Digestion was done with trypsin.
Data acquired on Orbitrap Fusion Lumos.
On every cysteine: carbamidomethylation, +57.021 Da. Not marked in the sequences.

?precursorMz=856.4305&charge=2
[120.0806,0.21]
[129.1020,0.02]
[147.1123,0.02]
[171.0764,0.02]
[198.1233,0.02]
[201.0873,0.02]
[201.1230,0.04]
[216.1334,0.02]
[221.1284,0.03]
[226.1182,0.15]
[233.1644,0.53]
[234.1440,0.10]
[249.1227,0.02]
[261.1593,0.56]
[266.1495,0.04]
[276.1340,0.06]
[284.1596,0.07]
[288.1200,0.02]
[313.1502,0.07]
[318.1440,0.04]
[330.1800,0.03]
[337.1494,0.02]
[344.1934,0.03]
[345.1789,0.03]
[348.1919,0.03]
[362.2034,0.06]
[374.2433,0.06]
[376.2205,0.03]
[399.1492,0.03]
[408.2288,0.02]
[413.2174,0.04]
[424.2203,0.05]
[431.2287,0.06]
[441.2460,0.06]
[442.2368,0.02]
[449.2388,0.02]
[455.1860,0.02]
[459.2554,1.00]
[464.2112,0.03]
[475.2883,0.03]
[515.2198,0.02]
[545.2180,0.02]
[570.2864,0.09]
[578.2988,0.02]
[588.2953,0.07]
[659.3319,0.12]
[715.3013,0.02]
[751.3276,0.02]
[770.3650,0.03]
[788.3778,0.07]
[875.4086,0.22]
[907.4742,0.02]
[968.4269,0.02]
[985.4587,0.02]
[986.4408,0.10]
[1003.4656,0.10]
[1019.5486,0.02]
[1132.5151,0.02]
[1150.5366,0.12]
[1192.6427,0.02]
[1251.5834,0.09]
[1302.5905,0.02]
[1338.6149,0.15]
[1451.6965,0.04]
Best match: IFLSTFQSEAEPQSK [secure, 99%]
PTMs: none; Elemental formula: C77H118N18O26; Calculated monoisotopic mass: 1710.8465 Da; Explained intensity: 87%; Cleavages seen: 13 of 14; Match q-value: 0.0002; Observed mass: 1710.846 Da
Ions assigned: Imm-F 120.0806 | y1-H2O 129.1020 | y1 147.1123 | int(PQ-CO) 198.1233 | int(EA) 201.0873 | int(LS) 201.1230 | y2-H2O 216.1334 | int(TF-CO) 221.1284 | int(PQ) 226.1182 | a2 233.1644 | y2 234.1440 | int(TF) 249.1227 | b2 261.1593 | int(FQ) 276.1340 | int(SEA) 288.1200 | int(PQS) 313.1502 | int(FLS-H2O) 330.1800 | y3-H2O 344.1934 | y3-NH3 345.1789 | int(FLS) 348.1919 | y3 362.2034 | b3 374.2433 | y4-H2O 441.2460 | int(FLST) 449.2388 | y4 459.2554 | int(STFQ) 464.2112 | y5-H2O 570.2864 | y5 588.2953 | y6 659.3319 | y7-H2O 770.3650 | y7 788.3778 | y8 875.4086 | y9-H2O 985.4587 | y9-NH3 986.4408 | y9 1003.4656 | y10-H2O 1132.5151 | y10 1150.5366 | y11 1251.5834 | y12 1338.6149 | y13 1451.6965